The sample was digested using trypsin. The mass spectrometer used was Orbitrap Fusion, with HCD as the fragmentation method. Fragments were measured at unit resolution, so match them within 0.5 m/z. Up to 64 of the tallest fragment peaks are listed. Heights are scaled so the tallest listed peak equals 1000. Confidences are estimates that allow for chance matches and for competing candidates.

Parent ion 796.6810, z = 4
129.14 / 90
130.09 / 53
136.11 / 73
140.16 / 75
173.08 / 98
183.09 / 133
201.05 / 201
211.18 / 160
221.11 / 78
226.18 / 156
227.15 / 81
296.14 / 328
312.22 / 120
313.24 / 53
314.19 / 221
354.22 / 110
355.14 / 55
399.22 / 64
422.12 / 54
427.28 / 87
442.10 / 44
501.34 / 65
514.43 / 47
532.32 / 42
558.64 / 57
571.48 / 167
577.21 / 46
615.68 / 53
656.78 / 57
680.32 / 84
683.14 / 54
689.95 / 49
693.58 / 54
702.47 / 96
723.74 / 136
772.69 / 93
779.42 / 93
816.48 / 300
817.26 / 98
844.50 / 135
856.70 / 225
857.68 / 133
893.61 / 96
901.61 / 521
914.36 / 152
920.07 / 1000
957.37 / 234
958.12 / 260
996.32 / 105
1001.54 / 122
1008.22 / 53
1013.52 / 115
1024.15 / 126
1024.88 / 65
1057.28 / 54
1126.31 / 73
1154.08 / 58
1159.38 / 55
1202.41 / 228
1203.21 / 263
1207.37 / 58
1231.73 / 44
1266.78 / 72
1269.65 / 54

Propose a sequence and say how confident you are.
ISILPQKPYNDIGIGQSQDDSIVGLRQTK (prob. 99%)

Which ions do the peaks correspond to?
y1-H2O: 129.14
imm(Y): 136.11
a2: 173.08
b2-H2O: 183.09
b2: 201.05
b3-H2O: 296.14
b3: 314.19
a4: 399.22
b4: 427.28
y9^2: 501.34
y4: 532.32
y12^2: 680.32
y6: 702.47
y13^2: 723.74
y15^2: 816.48
y17^2: 901.61
y8: 914.36
y25^3: 920.07
y18^2: 958.12
y9: 1001.54
b28^3: 1013.52
y21^2: 1154.08
y22^2: 1202.41
y11: 1231.73
y23^2: 1266.78
b11: 1269.65